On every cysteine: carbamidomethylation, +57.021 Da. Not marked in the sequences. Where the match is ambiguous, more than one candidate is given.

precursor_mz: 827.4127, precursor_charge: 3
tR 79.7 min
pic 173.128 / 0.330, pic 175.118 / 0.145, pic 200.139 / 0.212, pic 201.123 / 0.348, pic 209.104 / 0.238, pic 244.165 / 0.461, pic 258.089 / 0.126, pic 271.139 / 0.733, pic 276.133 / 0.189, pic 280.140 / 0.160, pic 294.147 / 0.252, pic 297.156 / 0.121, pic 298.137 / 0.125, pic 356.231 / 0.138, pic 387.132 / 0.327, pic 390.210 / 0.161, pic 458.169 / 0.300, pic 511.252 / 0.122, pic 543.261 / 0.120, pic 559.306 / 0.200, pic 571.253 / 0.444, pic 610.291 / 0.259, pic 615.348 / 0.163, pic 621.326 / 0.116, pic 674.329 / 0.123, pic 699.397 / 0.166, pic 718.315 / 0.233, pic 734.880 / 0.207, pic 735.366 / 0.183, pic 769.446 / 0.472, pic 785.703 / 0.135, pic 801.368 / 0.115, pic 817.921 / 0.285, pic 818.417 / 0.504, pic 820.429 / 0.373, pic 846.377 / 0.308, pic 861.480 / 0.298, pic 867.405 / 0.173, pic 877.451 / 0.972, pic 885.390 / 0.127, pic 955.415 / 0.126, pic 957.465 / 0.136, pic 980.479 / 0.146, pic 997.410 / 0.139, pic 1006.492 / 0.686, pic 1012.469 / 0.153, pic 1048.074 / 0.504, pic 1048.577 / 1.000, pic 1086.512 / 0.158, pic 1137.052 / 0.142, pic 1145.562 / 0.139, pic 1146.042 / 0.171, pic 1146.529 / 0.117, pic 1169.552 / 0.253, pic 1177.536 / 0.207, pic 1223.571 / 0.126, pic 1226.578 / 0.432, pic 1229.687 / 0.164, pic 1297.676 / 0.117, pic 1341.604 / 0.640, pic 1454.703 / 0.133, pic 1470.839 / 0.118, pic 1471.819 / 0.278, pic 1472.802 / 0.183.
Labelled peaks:
175.118,y1
861.480,y7
209.104,b2
280.140,b3
801.368,b15-H2O(2+)
Top hit: AHALSDESWGLVESHPYLALER, 60%
Measured neutral mass: 2479.216 Da
Looks chimeric with: SLIDGYEGPLGYSQR (2+, m/z 827.91): b2 201.123, y3 390.210, y5 610.291, y7 820.429, y8 877.451, y9 1006.492, y10 1169.552, y11 1226.578, y12 1341.604

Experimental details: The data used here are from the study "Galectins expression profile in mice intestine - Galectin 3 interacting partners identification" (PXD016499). Source organism: Mus musculus. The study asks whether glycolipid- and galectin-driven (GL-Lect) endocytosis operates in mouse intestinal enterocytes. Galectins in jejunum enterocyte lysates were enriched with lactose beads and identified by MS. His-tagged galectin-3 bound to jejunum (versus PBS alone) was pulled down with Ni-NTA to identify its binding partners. The protease used was trypsin. These are HCD spectra.